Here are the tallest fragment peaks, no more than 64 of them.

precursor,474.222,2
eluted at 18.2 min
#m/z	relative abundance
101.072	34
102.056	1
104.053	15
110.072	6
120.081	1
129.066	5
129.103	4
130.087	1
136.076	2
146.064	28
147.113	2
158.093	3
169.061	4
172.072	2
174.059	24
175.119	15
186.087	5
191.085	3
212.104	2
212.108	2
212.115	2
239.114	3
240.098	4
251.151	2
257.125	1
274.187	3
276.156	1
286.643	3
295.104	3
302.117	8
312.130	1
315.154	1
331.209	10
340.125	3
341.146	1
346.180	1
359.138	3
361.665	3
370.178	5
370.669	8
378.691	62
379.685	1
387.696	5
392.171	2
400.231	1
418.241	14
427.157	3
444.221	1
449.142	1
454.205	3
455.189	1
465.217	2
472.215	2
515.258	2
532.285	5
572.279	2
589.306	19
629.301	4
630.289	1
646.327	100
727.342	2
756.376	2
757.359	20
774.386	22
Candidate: [Acetyl]-MQGGNSGVR
Probability: 99%
Modifications: acetylation on the N-terminus
Theoretical neutral mass: 946.4291 Da
Share of listed intensity explained: 82%
Cleavages seen: 8 of 8
From protein: Eukaryotic translation initiation factor 2-alpha kinase 1 (EIF2AK1, Q9BQI3)
Species: Homo sapiens
Residues the ladder does not order: none
Peak identities:
mz,ion
101.07,Q immonium
104.05,M immonium
146.06,a_1
158.09,y_1-NH3
172.07,int(GN)
174.06,b_1
175.12,y_1
186.09,int(QG)
274.19,y_2
286.64,y_6-NH3(2+)
302.12,b_2
315.15,y_7-NH3(2+)
331.21,y_3
359.14,b_3
378.69,y_8-H2O(2+)
387.70,y_8(2+)
400.23,y_4-H2O
418.24,y_4
465.22,prec-H2O(2+)
515.26,y_5-NH3
532.29,y_5
572.28,y_6-NH3
589.31,y_6
629.30,y_7-NH3
646.33,y_7
756.38,y_8-H2O
757.36,y_8-NH3
774.39,y_8

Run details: The sample under study is from Homo sapiens. Recorded for this sample: strain: U2OS; material: cells; method: Q Exactive HF; fraction: F2. Peptides were generated by digestion with trypsin. Which fragmentation method? HCD.